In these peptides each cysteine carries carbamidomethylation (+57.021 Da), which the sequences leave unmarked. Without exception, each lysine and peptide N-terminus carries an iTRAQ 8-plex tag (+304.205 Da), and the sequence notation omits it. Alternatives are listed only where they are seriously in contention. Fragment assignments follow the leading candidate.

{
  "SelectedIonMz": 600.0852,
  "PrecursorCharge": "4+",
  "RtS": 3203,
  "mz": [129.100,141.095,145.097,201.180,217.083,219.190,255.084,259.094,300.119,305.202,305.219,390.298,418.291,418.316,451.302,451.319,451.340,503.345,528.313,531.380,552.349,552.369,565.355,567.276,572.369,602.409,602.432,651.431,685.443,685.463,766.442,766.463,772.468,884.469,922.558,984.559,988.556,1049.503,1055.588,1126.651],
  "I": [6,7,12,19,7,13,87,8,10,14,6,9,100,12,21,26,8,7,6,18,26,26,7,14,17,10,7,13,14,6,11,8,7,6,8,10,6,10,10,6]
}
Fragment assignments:
tag ion	305.219
a1	390.298
b1	418.291
y1	451.319
y2	552.369
b3	572.369
y3	651.431
b4	685.463
y4	766.463
b5	772.468
y6	922.558
b7-18	984.559
b8-18	1055.588
b9-18	1126.651
Possible peptides: {"LPGISETAAIFAGVDVTK": "99%"}
Formula: C95[13C]14H181N25[15N]2O32; Backbone bonds with an ion: 9 of 17; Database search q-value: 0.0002

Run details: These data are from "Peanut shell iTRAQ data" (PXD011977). This one is from Arachis hypogaea. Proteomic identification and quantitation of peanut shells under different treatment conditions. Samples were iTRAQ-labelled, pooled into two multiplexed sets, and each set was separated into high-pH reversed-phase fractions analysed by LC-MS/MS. The sample: run type: fraction series; material: shell; extract: high-pH reversed-phase peptide fraction; itraq channels: mixed treatment conditions. Proteins were subjected to digestion with trypsin. MS/MS acquired on TripleTOF 5600.